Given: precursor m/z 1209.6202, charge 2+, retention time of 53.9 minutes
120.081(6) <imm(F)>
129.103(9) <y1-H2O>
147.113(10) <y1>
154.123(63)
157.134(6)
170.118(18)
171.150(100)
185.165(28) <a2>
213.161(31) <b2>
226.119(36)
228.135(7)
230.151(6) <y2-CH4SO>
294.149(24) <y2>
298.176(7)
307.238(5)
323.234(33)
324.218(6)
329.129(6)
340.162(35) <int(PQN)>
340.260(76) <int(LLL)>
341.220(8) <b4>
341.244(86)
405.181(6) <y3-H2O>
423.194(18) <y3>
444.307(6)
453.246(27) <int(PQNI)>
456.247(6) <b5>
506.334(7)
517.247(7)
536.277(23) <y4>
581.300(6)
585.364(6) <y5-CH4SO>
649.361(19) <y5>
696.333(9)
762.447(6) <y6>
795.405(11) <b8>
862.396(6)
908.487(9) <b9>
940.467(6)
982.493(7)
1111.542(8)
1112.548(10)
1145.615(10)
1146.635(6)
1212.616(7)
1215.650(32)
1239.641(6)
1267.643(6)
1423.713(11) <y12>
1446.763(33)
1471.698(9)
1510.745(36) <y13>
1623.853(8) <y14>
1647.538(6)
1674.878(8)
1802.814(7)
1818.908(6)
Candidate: VLAGDPQNISDVDAFNLLLEM(+15.99)K (almost certain, 99%)
PTMs: oxidation on M21; Chemical formula: C106H172N26O36S; Precursor error: +4.6 ppm; Intensity explained: 42%; Bonds covered: 12 of 21; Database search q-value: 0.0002; Precursor neutral mass: 2417.226 Da; Residues whose order the peaks leave open: V1-L2, A3-G4, P6-N8, D11-N16

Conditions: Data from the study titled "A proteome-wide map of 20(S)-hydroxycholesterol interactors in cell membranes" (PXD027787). Origin (species): Mus musculus. Enzyme used for proteolysis: trypsin. Fragmentation: HCD.